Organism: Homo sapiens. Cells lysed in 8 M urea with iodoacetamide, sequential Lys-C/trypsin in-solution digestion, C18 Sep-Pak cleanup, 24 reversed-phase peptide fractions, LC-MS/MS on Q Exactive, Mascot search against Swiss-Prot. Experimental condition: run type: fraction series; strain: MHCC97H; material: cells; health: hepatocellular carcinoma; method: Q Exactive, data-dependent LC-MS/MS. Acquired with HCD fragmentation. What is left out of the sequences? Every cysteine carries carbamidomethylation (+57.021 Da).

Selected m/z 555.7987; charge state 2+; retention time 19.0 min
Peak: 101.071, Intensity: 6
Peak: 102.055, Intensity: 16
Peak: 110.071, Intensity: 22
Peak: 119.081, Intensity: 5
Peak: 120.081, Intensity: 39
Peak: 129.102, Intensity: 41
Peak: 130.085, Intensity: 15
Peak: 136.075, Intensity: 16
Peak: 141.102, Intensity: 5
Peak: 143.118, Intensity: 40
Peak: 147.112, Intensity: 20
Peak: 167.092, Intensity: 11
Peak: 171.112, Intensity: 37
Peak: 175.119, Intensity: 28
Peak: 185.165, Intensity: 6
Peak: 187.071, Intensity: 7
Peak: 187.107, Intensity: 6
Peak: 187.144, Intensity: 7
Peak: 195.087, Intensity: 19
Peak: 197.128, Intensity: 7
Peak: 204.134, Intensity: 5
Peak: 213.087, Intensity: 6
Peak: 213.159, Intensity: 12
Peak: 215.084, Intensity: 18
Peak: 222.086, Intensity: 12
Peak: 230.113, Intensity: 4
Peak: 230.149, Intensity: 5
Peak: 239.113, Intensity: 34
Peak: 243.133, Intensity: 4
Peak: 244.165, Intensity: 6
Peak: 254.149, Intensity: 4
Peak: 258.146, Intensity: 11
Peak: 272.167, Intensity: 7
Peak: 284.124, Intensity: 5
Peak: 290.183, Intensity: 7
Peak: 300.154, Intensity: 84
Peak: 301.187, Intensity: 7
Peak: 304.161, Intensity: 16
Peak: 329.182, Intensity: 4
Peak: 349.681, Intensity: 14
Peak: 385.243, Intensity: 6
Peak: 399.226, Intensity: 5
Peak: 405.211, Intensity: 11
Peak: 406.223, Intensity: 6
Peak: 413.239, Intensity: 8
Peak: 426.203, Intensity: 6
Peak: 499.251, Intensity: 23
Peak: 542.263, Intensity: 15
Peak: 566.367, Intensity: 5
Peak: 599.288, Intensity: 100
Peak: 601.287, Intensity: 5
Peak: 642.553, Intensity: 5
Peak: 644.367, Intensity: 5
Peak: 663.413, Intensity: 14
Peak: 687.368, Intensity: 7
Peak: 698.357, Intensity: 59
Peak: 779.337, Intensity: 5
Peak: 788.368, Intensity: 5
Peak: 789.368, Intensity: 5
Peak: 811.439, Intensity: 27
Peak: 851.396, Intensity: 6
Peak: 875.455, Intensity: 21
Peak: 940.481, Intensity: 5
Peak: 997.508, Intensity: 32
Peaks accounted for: y1 +R 175.12, y2 +E 304.16, y3 +T 405.21, y4 +H 542.26, y5 +G 599.29, y6 +V 698.36, y6++ 349.68, y7 +L 811.44, y7++ 406.22, y8 +E 940.48, y9 +G 997.51, y9++ 499.25, b2 +IG 171.11, b3 +E 300.15, b4 +L 413.24, a2 143.12, a4 385.24, internal-GH-CO 167.09, internal-LV-CO 185.17, internal-GE 187.07, internal-GH 195.09, internal-LV 213.16, internal-HT 239.11, internal-EL 243.13, imm. E 102.06, imm. H 110.07
ID: IGELVGHTER, 99%
PTMs: none; Elemental formula: C47H79N15O16; Monoisotopic mass: 1109.5829 Da; Error: -0.1 ppm; Matched intensity: 64%; Cleavages seen: 9 of 9; Protein: Gem-associated protein 5 (GEMIN5, Q8TEQ6); Position in protein: 57-66; Taxon: Homo sapiens; Precursor neutral mass: 1109.583 Da; Order not fixed by the main ion series: none